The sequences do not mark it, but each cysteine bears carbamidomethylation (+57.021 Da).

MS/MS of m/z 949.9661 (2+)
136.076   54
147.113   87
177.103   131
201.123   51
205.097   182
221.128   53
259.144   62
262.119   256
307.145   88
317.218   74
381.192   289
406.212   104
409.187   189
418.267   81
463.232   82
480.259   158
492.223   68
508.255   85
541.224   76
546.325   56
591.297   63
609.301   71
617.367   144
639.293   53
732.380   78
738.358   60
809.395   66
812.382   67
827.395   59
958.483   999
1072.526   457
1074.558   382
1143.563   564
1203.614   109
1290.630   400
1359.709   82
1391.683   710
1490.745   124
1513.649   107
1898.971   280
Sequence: GFGFVTFANPEDAQTAVK (high)
Mods: none; Intensity explained: 77%; Bonds covered: 14 of 17; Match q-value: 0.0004; Protein: RRM domain-containing protein (NEMVEDRAFT_v1g223921, A7T8T6); Organism: Nematostella vectensis; Order not shown by the fragments: G1-F2, P10-E11, A16-V17
Marked peaks:
y1 147.113
y3 317.218
y4 418.267
y5 546.325
y6 617.367
y7 732.380
y9 958.483
y10 1072.526
y11 1143.563
y12 1290.630
y13 1391.683
y14 1490.745
b2 205.097
b3 262.119
b4 409.187
b5 508.255
b6 609.301
b6-H2O 591.297
b7-H2O 738.358
b8-H2O 809.395
a2 177.103
a4 381.192
a5 480.259
internal VT 201.123
internal PEDAQ 541.224

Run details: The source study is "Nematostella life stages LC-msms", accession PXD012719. The sample under study is from Nematostella vectensis. The proteins had been digested by trypsin. Acquisition was done on Q Exactive. The software merged each recognised isotope cluster into one peak at charge 1.